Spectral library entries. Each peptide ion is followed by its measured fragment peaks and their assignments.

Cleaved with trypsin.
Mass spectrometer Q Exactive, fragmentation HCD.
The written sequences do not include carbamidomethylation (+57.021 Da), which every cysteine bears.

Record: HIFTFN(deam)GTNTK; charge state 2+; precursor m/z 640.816
-----
101.072 [10],
102.056 [11],
110.072 [88] (immonium H),
120.081 [13] (immonium F),
129.103 [21] (y1-18),
130.087 [12] (y1-17),
136.076 [21],
138.066 [11],
147.113 [18] (y1),
175.119 [10],
178.134 [9],
185.165 [10],
201.086 [4],
213.160 [4],
223.156 [100] (a2),
244.164 [4],
248.161 [5] (y2),
251.151 [68] (b2),
294.181 [4],
301.494 [13],
316.115 [9],
380.210 [15] (b3-18),
436.219 [10],
463.244 [5],
520.275 [23] (y5),
549.300 [13],
612.317 [14],
622.309 [12],
623.361 [4],
631.837 [11],
635.300 [19] (y6),
664.328 [5],
707.370 [17],
708.364 [8],
782.366 [11] (y7),
883.416 [19] (y8),
1013.469 [4] (y9-17),
1030.485 [65] (y9),
1081.477 [4],
1143.567 [9] (y10)
-----
How sure: high, 99%